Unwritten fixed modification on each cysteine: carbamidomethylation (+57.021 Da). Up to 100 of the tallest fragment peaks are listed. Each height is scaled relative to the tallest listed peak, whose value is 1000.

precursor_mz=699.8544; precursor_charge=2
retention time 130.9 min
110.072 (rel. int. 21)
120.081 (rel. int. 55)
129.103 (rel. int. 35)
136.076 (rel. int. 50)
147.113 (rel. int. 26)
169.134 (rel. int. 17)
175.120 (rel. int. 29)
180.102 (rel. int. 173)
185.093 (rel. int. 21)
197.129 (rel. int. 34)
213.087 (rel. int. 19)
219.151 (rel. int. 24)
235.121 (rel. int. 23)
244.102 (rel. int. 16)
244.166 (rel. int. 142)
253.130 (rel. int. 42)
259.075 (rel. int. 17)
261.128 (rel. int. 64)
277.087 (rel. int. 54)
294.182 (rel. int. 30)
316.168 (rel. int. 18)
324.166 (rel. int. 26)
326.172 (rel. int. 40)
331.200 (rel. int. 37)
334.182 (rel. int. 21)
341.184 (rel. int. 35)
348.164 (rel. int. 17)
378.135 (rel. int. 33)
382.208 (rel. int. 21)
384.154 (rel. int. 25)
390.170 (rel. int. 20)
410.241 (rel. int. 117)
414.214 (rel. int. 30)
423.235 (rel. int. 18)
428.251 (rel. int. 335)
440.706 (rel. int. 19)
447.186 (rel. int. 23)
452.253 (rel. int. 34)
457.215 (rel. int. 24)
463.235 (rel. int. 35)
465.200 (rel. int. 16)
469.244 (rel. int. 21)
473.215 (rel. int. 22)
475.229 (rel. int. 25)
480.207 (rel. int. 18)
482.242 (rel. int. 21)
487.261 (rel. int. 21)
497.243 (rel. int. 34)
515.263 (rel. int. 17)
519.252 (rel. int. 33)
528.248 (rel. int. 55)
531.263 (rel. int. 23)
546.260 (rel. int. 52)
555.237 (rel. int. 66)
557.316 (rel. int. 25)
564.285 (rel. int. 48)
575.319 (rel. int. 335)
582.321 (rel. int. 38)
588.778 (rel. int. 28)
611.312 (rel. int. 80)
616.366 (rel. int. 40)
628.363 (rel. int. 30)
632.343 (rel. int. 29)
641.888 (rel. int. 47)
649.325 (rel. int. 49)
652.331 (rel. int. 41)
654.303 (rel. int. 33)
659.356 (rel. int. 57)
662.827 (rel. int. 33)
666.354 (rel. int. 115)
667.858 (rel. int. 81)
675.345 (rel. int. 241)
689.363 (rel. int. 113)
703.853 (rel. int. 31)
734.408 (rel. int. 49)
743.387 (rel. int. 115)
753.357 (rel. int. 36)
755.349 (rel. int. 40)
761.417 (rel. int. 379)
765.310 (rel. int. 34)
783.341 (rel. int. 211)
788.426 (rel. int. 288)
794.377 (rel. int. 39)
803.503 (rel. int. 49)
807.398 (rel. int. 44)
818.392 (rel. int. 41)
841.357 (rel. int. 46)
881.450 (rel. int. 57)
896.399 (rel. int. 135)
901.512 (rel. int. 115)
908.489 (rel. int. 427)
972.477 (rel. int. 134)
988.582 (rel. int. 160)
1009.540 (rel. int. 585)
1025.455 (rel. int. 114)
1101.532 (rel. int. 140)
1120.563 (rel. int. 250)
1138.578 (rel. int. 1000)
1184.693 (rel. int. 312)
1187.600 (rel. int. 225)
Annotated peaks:
mz,ion
147.11,y1+ +K
244.17,y2+ +P
331.20,y3+ +S
428.25,y4+ +P
575.32,y5+ +F
761.42,y7+ +SV
908.49,y8+ +F
1009.54,y9+ +T
1138.58,y10+ +E
261.13,b2+ +IM[Oxidation]
390.17,b3+ +E
129.10,y1-H2O+
410.24,y4-H2O+
1120.56,y10-H2O+
197.13,b2-CH4SO+
326.17,b3-CH4SO+
667.86,precursor-CH4SO++
185.09,int. PS
259.08,int. M[Oxidation]E-H2O
277.09,int. M[Oxidation]E
378.14,int. M[Oxidation]ET
465.20,int. ETFS
120.08,F immonium
What it could be:
* IM[Oxidation]ETFSVFPSPK (99%)
Mods: oxidation on M2; Molecular formula: C65H99N13O19S; Theoretical neutral mass: 1397.6901 Da; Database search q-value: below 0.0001; Protein match: Tubulin beta chain (P10878); Residues: 163-174; Protein's organism: Toxoplasma gondii; Residues whose order the peaks leave open: I1-M2, S6-V7

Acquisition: The study covers Homo sapiens and Toxoplasma gondii RH. Digestion enzyme: trypsin. The peptides were measured on Q Exactive HF.